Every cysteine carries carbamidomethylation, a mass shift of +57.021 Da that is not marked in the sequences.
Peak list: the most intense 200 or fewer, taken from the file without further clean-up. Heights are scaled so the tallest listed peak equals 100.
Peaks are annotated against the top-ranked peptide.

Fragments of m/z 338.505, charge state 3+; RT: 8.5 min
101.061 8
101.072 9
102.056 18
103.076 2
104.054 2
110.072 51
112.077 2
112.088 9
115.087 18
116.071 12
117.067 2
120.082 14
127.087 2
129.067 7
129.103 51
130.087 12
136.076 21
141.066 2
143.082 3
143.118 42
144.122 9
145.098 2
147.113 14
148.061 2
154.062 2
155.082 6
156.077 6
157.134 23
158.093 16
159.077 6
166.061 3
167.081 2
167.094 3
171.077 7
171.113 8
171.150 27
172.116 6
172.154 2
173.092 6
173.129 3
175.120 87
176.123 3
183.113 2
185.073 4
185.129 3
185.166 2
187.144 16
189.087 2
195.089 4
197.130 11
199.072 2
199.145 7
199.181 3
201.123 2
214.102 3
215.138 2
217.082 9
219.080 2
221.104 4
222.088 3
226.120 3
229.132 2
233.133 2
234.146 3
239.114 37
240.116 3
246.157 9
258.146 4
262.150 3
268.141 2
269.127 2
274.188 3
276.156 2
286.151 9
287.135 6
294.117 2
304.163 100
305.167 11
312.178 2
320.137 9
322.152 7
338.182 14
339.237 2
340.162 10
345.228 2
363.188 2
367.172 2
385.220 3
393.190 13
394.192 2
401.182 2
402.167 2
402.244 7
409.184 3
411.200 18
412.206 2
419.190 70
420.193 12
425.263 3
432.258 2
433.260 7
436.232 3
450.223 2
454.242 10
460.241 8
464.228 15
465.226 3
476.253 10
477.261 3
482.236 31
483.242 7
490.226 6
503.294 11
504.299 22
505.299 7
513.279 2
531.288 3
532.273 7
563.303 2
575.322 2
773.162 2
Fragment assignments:
102.056 imm E
110.072 imm H
112.088 imm R-17
115.087 AA-28 internal
143.082 AA internal
145.098 TA-28 internal
155.082 TA-18 internal
157.134 AI-28 internal
158.093 y1-17
173.092 TA internal
175.120 y1
176.123 y1 isotope
185.129 AI internal
221.104 b2-18
239.114 b2
240.116 b2 isotope
286.151 y2-18
287.135 y2-17
304.163 y2
305.167 y2 isotope
322.152 b3-18
340.162 b3
393.190 b4-18
394.192 b4-18 isotope
401.182 y3-18
402.167 y3-17
411.200 b4
412.206 b4 isotope
419.190 y3
420.193 y3 isotope
454.242 a5
464.228 b5-18
465.226 b5-18 isotope
482.236 b5
483.242 b5 isotope
532.273 y4
Proposed peptide: THTAAIDER, 99%
PTMs: none | Chemical formula: C41H68N14O16 | Intensity explained: 54% | Cleavages seen: 7 of 8 | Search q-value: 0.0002 | Organism: Homo sapiens | Residues whose order the peaks leave open: T1-H2

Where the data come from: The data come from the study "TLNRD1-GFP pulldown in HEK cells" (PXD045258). The origin of the sample is Homo sapiens. Sample details: strain: HEK293T; material: cell lysate; genotype: transient expression of GFP; treatment: GFP bait (control); medium: DMEM with 10% fetal bovine serum; extract: GFP-Trap pulldown. For digestion, trypsin was used. Instrument: Orbitrap Fusion Lumos (fragmentation by HCD).